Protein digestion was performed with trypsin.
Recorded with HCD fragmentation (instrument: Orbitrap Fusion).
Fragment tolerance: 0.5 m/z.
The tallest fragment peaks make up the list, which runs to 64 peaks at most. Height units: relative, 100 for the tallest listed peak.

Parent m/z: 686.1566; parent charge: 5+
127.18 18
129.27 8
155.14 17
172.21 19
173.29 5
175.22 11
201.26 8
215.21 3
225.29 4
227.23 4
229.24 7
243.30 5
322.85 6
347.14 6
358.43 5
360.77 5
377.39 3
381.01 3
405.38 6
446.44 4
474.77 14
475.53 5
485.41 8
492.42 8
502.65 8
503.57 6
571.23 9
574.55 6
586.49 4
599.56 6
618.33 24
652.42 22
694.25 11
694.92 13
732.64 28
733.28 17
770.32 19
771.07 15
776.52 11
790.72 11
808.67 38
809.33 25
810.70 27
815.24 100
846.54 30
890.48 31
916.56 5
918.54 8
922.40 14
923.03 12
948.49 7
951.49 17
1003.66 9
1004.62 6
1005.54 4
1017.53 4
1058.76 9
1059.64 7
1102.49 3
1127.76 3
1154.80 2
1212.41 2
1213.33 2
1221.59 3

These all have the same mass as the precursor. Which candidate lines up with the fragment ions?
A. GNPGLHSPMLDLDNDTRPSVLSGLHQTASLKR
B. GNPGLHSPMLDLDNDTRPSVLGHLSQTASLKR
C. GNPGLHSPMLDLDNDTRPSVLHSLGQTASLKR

Answer: B, GNPGLHSPMLDLDNDTRPSVLGHLSQTASLKR. Matched ions (b and y): 20 for A, 22 for B and 20 for C.

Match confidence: secure, 99%
Assigned peaks:
b2-NH3: 155.14
b2: 172.21
y1: 175.22
b8++: 381.01
y4-H2O: 485.41
y9++ or b10++: 502.65
y10++: 571.23
y5: 574.55
y11++: 599.56
y19+++: 694.25
y21+++: 770.32
y22+++: 808.67
y23+++ or b24+++: 846.54
y8: 890.48
y25+++: 922.40
y26+++: 951.49
y9: 1003.66
b11-NH3: 1102.49
y21++: 1154.80
y22++: 1212.41